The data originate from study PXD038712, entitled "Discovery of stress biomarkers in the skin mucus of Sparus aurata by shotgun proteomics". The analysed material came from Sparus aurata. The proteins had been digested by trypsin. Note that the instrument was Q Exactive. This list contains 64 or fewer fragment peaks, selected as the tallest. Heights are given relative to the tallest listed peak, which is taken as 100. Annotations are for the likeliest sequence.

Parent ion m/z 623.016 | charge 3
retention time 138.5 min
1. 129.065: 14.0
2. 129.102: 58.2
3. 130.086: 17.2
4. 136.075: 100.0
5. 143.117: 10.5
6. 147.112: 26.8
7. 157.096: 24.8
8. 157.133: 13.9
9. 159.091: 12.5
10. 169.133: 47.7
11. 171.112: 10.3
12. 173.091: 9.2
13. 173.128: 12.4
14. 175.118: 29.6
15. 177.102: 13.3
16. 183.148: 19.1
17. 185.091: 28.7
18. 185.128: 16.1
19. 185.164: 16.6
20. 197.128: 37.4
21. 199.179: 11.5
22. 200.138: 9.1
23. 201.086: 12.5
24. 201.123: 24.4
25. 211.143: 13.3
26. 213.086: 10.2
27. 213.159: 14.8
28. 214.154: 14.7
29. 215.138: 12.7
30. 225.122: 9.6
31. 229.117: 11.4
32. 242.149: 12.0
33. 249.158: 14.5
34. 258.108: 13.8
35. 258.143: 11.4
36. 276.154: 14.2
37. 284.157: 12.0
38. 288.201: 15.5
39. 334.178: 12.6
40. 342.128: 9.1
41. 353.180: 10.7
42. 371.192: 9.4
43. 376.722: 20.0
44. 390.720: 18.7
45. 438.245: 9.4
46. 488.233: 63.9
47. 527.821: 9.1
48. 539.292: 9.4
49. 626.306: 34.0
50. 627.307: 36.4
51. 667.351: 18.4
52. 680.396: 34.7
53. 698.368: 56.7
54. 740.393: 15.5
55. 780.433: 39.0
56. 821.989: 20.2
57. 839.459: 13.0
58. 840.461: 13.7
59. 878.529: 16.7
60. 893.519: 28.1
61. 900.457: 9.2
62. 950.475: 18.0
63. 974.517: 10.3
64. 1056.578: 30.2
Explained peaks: y1-H2O at 129.102; y1-NH3 at 130.086; Y immonium at 136.075; y1 at 147.112; y2-H2O at 258.143; y2 at 276.154; b6++ at 334.178; internal PDE at 342.128; b7++ at 390.720; y4 at 488.233; b5 at 539.292; b6 at 667.351; y6 at 698.368; b7 at 780.433; b8 at 893.519; y8 at 974.517; b9 at 1056.578
Call: PGRLDQLIYIPLPDEK
Est. probability: 0.99
Formula: C86H139N21O25
Calculated mass: 1866.0251 Da
Explained intensity: 40%
Taxon: Sparus aurata
Measured neutral mass: 1866.026 Da